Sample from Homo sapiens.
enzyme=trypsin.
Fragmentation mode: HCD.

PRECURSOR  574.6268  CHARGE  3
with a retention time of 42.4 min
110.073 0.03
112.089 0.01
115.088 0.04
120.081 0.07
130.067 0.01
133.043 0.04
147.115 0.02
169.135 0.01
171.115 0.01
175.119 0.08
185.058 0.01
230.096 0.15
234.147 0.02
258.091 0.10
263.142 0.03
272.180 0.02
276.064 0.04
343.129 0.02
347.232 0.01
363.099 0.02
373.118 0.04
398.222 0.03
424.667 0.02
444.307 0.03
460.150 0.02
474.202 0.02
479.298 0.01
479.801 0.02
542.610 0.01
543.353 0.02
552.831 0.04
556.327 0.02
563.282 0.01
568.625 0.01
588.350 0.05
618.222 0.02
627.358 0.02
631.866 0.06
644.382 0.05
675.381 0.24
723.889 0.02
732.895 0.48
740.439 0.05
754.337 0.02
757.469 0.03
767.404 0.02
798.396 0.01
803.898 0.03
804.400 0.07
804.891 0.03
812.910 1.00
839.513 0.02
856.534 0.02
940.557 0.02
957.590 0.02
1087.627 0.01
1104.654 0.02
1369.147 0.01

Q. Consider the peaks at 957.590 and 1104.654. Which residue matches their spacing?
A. The gap amounts to 147.064; the matching residue is phenylalanine (F) at residue mass 147.068.

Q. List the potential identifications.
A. {"PC[Carbamidomethyl]DSSAFTVLAELRR": "near certain, 99%"}

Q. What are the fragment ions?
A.
mz,ion
175.119,y1
444.307,y3
644.382,y5
757.469,y6
856.534,y7
957.590,y8
479.298,y8²⁺
1104.654,y9
552.831,y9²⁺
588.350,y10²⁺
631.866,y11²⁺
675.381,y12²⁺
732.895,y13²⁺
812.910,y14²⁺
258.091,b2
373.118,b3
460.150,b4
618.222,b6
627.358,y5-NH3
740.439,y6-NH3
839.513,y7-NH3
940.557,y8-NH3
1087.627,y9-NH3
723.889,y13-H2O²⁺
803.898,y14-H2O²⁺
804.400,y14-NH3²⁺
230.096,a2
568.625,p-H2O³⁺
276.064,C[Carbamidomethyl]D internal
363.099,C[Carbamidomethyl]DS internal
112.089,imm(R-NH3)
120.081,imm(F)
133.043,imm(C(cam))

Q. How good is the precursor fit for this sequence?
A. The calculated m/z is 574.6262, so the error is +1.1 ppm.

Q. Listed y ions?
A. y1, y3, y5, y6, y7, y8, y9, y10, y11, y12, y13 and y14.

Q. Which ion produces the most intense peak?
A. The identity of the m/z 812.910 peak is y14²⁺: the last 14 residues (CDSSAFTVLAELRR), charge 2+.

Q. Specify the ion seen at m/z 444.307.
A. m/z 444.307 is identified as y3, representing the last 3 residues (LRR), charge 1+.